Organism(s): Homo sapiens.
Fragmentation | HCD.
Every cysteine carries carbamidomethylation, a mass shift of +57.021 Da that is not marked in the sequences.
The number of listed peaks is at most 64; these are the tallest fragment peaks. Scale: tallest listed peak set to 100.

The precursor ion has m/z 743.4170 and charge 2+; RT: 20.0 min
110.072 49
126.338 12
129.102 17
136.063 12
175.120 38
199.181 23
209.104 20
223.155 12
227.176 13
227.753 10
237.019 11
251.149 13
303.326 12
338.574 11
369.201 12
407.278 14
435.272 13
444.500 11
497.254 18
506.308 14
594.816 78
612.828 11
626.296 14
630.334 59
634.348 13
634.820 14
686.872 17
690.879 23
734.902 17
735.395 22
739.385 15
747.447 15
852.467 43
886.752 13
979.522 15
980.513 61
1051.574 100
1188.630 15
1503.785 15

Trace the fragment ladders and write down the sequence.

Neutral mass 1484.819 Da (precursor m/z 743.4170, 2+).

From a start of water plus a proton (19.018), the y ions read from the C-terminal end:
y ion 369.201: +350.183 = a gap of unknown composition
y ion 497.254: +128.053 = Q
y ion 626.296: +129.042 = E
y ion 739.385: +113.089 = L/I
y ion 852.467: +113.082 = L/I
y ion 980.513: +128.046 = Q
From the final y ion to the whole peptide (MH+): 505.31 = a gap of unknown composition

b ladder, starting at 1.007 for a proton, read from the N-terminus:
b2 227.176: +226.169 = a mass that would fit L/I + L/I
b4 435.272: +208.096 = a gap that may be A + H (this step gives no order)
b5 506.308: +71.036 = A
b7 747.447: +241.139 = a gap that may be L/I + Q (this step gives no order)

So far the sequence reads <226.169><208.096>AQLLEQ<350.183>, with masses in place of the unread parts. Any L could be I.

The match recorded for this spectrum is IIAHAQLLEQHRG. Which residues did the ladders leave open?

The gap of 226.169 is II, calculated 226.168.
The gap of 208.096 is AH, calculated 208.096.
The gap of 350.183 is HRG, calculated 350.181.
The peptide's calculated mass is 1484.821 Da.

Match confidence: high, 99%
What each peak is: 369.201 -> y3, 497.254 -> y4, 626.296 -> y5, 739.385 -> y6, 852.467 -> y7, 980.513 -> y8, 1051.574 -> y9, 1188.630 -> y10, 594.816 -> y10²⁺, 630.334 -> y11²⁺, 686.872 -> y12²⁺, 227.176 -> b2, 435.272 -> b4, 506.308 -> b5, 747.447 -> b7, 199.181 -> a2, 407.278 -> a4, 734.902 -> precursor-NH3²⁺, 209.104 -> int. AH, 110.072 -> Imm-H